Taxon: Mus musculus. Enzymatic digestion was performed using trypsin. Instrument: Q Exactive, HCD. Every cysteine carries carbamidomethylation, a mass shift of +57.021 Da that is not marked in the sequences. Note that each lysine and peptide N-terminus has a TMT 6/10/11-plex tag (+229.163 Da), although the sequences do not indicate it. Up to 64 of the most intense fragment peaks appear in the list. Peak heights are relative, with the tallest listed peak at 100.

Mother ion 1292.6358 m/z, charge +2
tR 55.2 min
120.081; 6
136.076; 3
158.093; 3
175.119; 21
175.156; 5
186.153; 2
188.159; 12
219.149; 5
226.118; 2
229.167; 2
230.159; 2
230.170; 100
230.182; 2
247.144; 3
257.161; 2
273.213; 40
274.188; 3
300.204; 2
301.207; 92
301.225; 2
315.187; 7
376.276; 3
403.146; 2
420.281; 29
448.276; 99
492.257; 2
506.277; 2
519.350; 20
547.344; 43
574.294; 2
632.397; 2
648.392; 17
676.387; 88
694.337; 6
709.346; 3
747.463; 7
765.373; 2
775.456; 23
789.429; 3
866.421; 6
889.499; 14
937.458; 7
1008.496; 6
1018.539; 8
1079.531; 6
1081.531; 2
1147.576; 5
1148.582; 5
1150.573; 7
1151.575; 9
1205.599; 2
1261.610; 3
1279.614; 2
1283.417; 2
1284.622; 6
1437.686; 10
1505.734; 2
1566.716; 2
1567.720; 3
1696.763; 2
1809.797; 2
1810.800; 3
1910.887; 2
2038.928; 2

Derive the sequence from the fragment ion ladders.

For precursor m/z 1292.6358 and charge 2+: neutral mass 2583.257 Da.

The y-ion series, read from the C-terminus, with a start of 19.018 (water plus a proton):
y1 175.119: +156.101 = R
y2 274.188: +99.069 = V
y4 506.277: +232.089 = a mass that would fit M + T
y6 694.337: +188.060 = a mass that would fit G + M, or S + T
y7 765.373: +71.036 = A
y8 866.421: +101.048 = T
y9 937.458: +71.037 = A
y10 1008.496: +71.038 = A
y11 1079.531: +71.035 = A
y12 1150.573: +71.042 = A
y13 1279.614: +129.041 = E
y15 1437.686: +158.072 = a mass that would fit A + S, or G + T
y16 1566.716: +129.030 = E
y18 1809.797: +243.081 = a mass that would fit D + Q, or E + N, or G + W
From the final y ion to the full peptide (MH+): 774.47 = residues not identified by this step

b series, N-terminal residue first, counted from a proton (1.007):
b1 301.207: +300.200 = A with the terminal +229.16
b2 448.276: +147.069 = F
b3 547.344: +99.068 = V
b4 676.387: +129.043 = E
b5 775.456: +99.069 = V
b6 889.499: +114.043 = N
b7 1018.539: +129.040 = E
b8 1147.576: +129.037 = E
b? 1505.734: +358.158 = residues not identified by this step

That gives AFVEVNEE[158.072]EAAAATA[188.060][232.089]VR; these steps do not settle the rest.

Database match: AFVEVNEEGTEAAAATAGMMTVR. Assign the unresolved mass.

158.072 Da is GT, whose residues add up to 158.069.
188.060 Da is GM, whose residues add up to 188.062.
232.089 Da is MT, whose residues add up to 232.088.
Calculated mass 2583.251 Da; observed 2583.257 Da.

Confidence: 99%
Identified fragments: 120.081 = imm. F, 158.093 = y1-NH3, 175.119 = y1, 219.149 = int(FV-CO), 230.170 = cleaved tag, 247.144 = int(FV), 257.161 = y2-NH3, 273.213 = a1, 274.188 = y2, 301.207 = b1, 420.281 = a2, 448.276 = b2, 506.277 = y4, 519.350 = a3, 547.344 = b3, 648.392 = a4, 676.387 = b4, 694.337 = y6, 747.463 = a5, 765.373 = y7, 775.456 = b5, 866.421 = y8, 889.499 = b6, 937.458 = y9, 1008.496 = y10, 1018.539 = b7, 1079.531 = y11, 1147.576 = b8, 1148.582 = b8 isotope, 1150.573 = y12, 1151.575 = y12 isotope, 1261.610 = y13-H2O, 1279.614 = y13, 1437.686 = y15, 1505.734 = b12, 1566.716 = y16, 1567.720 = y16 isotope, 1809.797 = y18, 1810.800 = y18 isotope